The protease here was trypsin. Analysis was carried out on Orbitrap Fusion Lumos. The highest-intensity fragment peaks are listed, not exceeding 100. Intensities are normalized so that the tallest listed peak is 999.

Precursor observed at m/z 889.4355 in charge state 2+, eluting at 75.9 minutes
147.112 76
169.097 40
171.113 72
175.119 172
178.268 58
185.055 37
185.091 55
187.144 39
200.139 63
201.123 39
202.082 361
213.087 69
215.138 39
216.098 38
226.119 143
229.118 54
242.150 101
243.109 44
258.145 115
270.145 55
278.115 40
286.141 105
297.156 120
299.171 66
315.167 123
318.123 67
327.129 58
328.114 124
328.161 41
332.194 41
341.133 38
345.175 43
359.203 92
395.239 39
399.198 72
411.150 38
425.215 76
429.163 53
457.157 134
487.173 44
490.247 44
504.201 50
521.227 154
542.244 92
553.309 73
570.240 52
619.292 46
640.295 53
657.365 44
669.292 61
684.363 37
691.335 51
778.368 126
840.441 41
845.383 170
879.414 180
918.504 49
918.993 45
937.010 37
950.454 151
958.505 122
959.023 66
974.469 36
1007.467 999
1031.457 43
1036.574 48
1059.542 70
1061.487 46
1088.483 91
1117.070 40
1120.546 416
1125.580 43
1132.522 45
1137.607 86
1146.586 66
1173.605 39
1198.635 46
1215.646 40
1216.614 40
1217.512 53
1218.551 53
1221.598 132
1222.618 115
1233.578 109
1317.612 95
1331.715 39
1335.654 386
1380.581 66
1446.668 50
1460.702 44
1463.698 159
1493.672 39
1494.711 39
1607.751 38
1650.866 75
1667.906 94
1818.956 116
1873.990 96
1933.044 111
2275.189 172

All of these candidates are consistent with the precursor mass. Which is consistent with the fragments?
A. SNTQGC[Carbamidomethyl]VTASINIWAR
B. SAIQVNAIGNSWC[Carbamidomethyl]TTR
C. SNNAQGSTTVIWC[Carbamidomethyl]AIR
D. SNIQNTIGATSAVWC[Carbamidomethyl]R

The answer is D, SNIQNTIGATSAVWC[Carbamidomethyl]R. Count of matched b and y ions: 2 for A, 3 for B, 2 for C and 13 for D.

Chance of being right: 0.99
Matched peaks: 175.12 is y1, 521.23 is y3, 691.34 is y5, 778.37 is y6, 879.41 is y7, 950.45 is y8, 1007.47 is y9, 1120.55 is y10, 1221.60 is y11, 1335.65 is y12, 1463.70 is y13, 202.08 is b2, 315.17 is b3, 318.12 is y2-NH3, 504.20 is y3-NH3, 1446.67 is y13-NH3, 185.06 is b2-NH3, 297.16 is b3-H2O, 425.22 is b4-H2O, 640.30 is b6-H2O, 171.11 is internal IG, 187.14 is internal TI-CO, 215.14 is internal TI, 216.10 is internal NT, 242.15 is internal IQ, 243.11 is internal QN, 258.15 is internal SAV